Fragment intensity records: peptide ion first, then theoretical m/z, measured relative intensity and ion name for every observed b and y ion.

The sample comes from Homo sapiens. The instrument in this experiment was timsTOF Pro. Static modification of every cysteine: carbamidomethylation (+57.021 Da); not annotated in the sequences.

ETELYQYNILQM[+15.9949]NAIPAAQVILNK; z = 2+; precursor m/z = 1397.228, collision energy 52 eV
1. 487.324 Th, 100 = y4
2. 953.578 Th, 84 = y9
3. 374.240 Th, 75 = y3
4. 586.392 Th, 71 = y5
5. 261.156 Th, 68 = y2
6. 714.451 Th, 51 = y6
7. 927.409 Th, 49 = b7
8. 1066.662 Th, 43 = y10
9. 1154.536 Th, 35 = b9
10. 785.488 Th, 30 = y7
11. 1398.777 Th, 30 = y13
12. 636.288 Th, 19 = b5
13. 1267.620 Th, 19 = b10
14. 1395.679 Th, 14 = b11
15. 1526.836 Th, 14 = y14

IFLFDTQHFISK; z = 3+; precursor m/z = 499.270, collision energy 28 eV
1. 860.462 Th, 100 = y7
2. 494.297 Th, 68 = y4
3. 488.248 Th, 65 = y8^2+
4. 261.160 Th, 60 = b2
5. 347.229 Th, 57 = y3
6. 618.325 Th, 57 = y10^2+
7. 430.735 Th, 56 = y7^2+
8. 631.356 Th, 51 = y5
9. 691.859 Th, 48 = y11^2+
10. 575.290 Th, 41 = b9^2+
11. 759.415 Th, 40 = y6
12. 234.145 Th, 39 = y2
13. 561.783 Th, 38 = y9^2+
14. 380.211 Th, 38 = y6^2+
15. 975.489 Th, 36 = y8
16. 1122.558 Th, 29 = y9

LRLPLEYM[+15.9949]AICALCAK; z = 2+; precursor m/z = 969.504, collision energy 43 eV
1. 383.277 Th, 100 = b3
2. 218.150 Th, 91 = y2
3. 722.332 Th, 71 = y6
4. 593.413 Th, 58 = b5
5. 1216.676 Th, 51 = b10
6. 1216.552 Th, 47 = y10
7. 1032.555 Th, 46 = b8
8. 562.302 Th, 44 = y5
9. 722.456 Th, 39 = b6
10. 1560.828 Th, 39 = b13
11. 906.454 Th, 37 = y8
12. 378.181 Th, 31 = y3

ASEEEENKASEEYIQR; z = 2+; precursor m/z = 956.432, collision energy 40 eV
1. 837.410 Th, 100 = y6
2. 1204.496 Th, 73 = b11
3. 1123.574 Th, 68 = y9
4. 708.367 Th, 62 = y5
5. 416.262 Th, 60 = y3
6. 924.442 Th, 55 = y7
7. 417.162 Th, 50 = b4
8. 675.247 Th, 43 = b6
9. 789.290 Th, 39 = b7
10. 917.385 Th, 32 = b8
11. 988.422 Th, 31 = b9